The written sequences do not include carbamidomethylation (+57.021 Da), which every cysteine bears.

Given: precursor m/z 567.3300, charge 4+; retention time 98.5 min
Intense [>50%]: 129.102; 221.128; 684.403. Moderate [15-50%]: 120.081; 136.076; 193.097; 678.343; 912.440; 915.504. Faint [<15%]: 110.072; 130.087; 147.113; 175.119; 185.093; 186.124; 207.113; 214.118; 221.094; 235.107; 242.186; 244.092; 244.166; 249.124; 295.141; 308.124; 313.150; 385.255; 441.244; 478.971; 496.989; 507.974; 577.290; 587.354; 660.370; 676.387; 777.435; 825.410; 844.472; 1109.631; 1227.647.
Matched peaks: 129.10 is y1-H2O, 684.40 is y6, 242.19 is b2, 147.11 is y1, 587.35 is y5, 313.15 is int. PSQ, 441.24 is int. PSQK, 244.17 is y2, 110.07 is imm H, 295.14 is int. PSQ-H2O, 1109.63 is y11, 130.09 is y1-NH3
Assignment: LKPPTLIHGQ[Deamidated]APSAGLPSQKPK (tentative, 60%); else LKPPTLIHGQAPSAGLPSQKPK at M+1 (doubtful, 25%)
Either deamidation, or the instrument picked a heavier isotope.
Source protein: Ran-binding protein 3 (RANBP3, Q9H6Z4); Taxon: Homo sapiens; Observed mass: 2265.291 Da

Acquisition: Species: Homo sapiens. Conditions of this sample: strain: HEK293T; material: cells; method: Q Exactive, data-dependent MS/MS. Proteins were digested with trypsin. Fragmented by HCD.